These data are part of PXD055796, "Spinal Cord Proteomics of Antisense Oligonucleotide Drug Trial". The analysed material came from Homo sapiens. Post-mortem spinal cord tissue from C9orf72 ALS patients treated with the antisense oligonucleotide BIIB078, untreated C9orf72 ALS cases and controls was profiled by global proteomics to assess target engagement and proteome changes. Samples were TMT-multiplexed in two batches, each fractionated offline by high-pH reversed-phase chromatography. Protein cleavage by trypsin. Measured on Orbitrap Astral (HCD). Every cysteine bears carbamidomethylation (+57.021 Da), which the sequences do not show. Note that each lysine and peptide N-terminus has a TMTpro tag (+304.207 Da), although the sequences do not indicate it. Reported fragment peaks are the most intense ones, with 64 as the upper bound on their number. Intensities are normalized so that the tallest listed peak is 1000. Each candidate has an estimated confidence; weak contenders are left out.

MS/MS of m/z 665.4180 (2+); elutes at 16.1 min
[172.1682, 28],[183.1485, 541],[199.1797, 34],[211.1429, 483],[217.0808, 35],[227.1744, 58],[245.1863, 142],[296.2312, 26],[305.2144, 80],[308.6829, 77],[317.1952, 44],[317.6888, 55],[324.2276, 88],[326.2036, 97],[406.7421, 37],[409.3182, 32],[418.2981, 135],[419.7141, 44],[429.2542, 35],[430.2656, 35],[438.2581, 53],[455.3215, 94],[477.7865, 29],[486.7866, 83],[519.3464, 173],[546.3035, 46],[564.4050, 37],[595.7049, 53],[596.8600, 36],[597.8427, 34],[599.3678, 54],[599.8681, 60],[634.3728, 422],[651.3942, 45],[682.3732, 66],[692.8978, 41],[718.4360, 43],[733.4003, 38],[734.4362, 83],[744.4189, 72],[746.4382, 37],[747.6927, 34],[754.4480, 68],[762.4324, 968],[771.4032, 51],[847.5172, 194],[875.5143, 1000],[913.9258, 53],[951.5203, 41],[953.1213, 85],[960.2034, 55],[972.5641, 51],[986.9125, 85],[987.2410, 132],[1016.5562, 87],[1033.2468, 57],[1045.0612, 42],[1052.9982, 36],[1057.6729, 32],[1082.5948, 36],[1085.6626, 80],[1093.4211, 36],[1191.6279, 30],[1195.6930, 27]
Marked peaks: 245.1863 y(2), 455.3215 y(4), 418.2981 b(1), 519.3464 b(2), 634.3728 b(3), 762.4324 b(4), 875.5143 b(5), 972.5641 b(6), 1085.6626 b(7), 227.1744 y(2)-H2O, 744.4189 b(4)-H2O, 734.4362 a(4), 847.5172 a(5), 183.1485 internal LP-CO, 211.1429 internal LP, 217.0808 internal TD, 324.2276 internal LPL, 305.2144 tag ion
Sequence: LTDQLPLII
Est. probability: 99%
PTMs: only the fixed ones; Elemental formula: C56[13C]7H109N11[15N]2O17; Precursor mass error: -1.9 ppm; Cleavages seen: 7 of 8; Neutral mass: 1328.821 Da; Peptide ends: one end was not made by the enzyme; Order not shown by the fragments: none